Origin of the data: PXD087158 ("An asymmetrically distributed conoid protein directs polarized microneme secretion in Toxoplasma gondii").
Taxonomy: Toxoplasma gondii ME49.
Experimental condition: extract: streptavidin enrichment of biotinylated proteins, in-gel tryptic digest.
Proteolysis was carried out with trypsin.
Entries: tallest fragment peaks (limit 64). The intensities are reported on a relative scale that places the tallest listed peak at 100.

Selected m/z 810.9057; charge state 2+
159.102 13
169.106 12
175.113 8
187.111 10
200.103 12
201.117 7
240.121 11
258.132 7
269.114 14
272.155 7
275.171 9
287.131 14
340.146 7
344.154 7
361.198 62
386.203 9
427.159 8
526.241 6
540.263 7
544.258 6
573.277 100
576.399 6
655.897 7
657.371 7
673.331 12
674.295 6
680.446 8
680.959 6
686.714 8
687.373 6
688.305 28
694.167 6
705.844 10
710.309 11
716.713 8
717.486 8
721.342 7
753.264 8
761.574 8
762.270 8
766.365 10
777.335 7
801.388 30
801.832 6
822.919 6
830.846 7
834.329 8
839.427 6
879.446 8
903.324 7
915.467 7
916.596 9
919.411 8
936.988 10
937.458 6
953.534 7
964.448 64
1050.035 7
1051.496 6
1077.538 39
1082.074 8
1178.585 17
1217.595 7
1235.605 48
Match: VSAQGTLYLDPDWR, confident
Chemical formula: C73H109N19O23
Monoisotopic mass: 1619.7944 Da
Share of listed intensity explained: 52%
Organism: Toxoplasma gondii
Neutral mass: 1619.797 Da
Residues whose order the peaks leave open: V1-Q4, P11-D12, W13-R14
Explained peaks:
159.102 13 unassigned
169.106 12 unassigned
175.113 8 unassigned
187.111 10 unassigned
200.103 12 int AQ
201.117 7 unassigned
240.121 11 unassigned
258.132 7 unassigned
269.114 14 unassigned
272.155 7 unassigned
275.171 9 unassigned
287.131 14 unassigned
340.146 7 unassigned
344.154 7 int SAQG
361.198 62 y2
386.203 9 b4
427.159 8 unassigned
526.241 6 unassigned
540.263 7 unassigned
544.258 6 unassigned
573.277 100 y4
576.399 6 unassigned
655.897 7 unassigned
657.371 7 unassigned
673.331 12 y11-H2O^2
674.295 6 unassigned
680.446 8 unassigned
680.959 6 unassigned
686.714 8 unassigned
687.373 6 unassigned
688.305 28 y5
694.167 6 unassigned
705.844 10 unassigned
710.309 11 unassigned
716.713 8 unassigned
717.486 8 unassigned
721.342 7 unassigned
753.264 8 unassigned
761.574 8 unassigned
762.270 8 unassigned
766.365 10 unassigned
777.335 7 unassigned
801.388 30 y6
801.832 6 unassigned
822.919 6 unassigned
830.846 7 unassigned
834.329 8 unassigned
839.427 6 unassigned
879.446 8 unassigned
903.324 7 unassigned
915.467 7 unassigned
916.596 9 unassigned
919.411 8 unassigned
936.988 10 unassigned
937.458 6 unassigned
953.534 7 unassigned
964.448 64 y7
1050.035 7 unassigned
1051.496 6 unassigned
1077.538 39 y8
1082.074 8 unassigned
1178.585 17 y9
1217.595 7 y10-H2O
1235.605 48 y10